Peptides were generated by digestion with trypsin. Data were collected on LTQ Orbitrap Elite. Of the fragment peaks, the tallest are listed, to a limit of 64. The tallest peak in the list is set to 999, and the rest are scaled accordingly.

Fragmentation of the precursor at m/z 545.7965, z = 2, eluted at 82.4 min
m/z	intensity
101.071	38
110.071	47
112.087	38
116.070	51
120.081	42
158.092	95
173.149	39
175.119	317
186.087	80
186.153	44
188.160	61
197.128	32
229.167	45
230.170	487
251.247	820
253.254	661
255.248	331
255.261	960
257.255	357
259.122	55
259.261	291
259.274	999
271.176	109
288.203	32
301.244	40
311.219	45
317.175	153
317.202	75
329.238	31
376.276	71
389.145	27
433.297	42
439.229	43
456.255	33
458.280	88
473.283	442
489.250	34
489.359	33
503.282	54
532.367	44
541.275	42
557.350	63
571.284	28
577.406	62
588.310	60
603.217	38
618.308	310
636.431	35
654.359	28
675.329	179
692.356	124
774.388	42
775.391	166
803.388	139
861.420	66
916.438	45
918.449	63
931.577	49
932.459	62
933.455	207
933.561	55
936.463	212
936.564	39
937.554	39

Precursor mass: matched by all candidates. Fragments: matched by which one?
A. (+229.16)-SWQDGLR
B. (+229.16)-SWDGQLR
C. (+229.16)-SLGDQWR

Answer: B

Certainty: very high
Annotation:
- 230.170: intact tag
- 473.283: y(4)
- 175.119: y(1)
- 618.308: b(3)
- 675.329: b(4)
- 775.391: a(5)
- 803.388: b(5)
- 271.176: y(2)-NH3
- 158.092: y(1)-NH3
- 317.202: b(1)
- 588.310: y(5)
- 503.282: b(2)
- 774.388: y(6)
- 101.071: imm. Q
- 112.087: imm. R-NH3
- 456.255: y(4)-NH3
- 288.203: y(2)
- 571.284: y(5)-NH3